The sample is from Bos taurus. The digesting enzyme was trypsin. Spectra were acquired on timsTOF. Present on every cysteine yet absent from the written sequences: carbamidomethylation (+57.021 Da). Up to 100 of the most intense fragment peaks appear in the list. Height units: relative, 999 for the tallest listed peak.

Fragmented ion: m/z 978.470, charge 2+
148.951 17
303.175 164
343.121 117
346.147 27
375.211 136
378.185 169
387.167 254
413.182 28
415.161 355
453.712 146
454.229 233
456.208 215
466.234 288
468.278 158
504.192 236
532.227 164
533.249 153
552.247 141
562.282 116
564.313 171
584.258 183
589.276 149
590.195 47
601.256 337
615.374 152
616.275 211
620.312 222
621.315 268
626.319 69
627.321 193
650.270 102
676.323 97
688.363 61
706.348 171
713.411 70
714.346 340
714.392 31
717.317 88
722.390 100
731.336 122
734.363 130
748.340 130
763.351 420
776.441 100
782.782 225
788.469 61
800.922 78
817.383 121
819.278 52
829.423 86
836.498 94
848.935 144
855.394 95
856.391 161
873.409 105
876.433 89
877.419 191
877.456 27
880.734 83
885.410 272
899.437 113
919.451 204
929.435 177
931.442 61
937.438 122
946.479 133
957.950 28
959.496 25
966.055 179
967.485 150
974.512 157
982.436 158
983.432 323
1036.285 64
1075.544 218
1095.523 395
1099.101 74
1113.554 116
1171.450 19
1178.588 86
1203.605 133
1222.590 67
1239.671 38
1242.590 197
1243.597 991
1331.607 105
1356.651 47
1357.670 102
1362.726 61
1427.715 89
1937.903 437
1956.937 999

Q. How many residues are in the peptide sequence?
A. A total of 18 residues.

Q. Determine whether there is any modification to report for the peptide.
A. Yes. What should be reported: oxidation on M11.

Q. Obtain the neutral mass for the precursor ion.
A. In daltons, 1954.925, from (m/z − 1.00728) × 2.

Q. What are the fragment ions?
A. 303.175 (y3 +AGR), 466.234 (y4 +Y), 620.312 (y6 +PG), 734.363 (y7 +N), 982.436 (y9 +TM(+15.99)), 1095.523 (y10 +I), 1242.590 (y11 +F), 885.410 (y16++), 601.256 (b6), 714.346 (b7 +I), 974.512 (b9 +FI), 1075.544 (b10 +T), 1222.590 (b11 +M(+15.99)), 1178.588 (y11-CH4SO), 415.161 (PDMA internal)

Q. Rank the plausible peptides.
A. VSPDMAIFITM(+15.99)NPGYAGR, probability 99%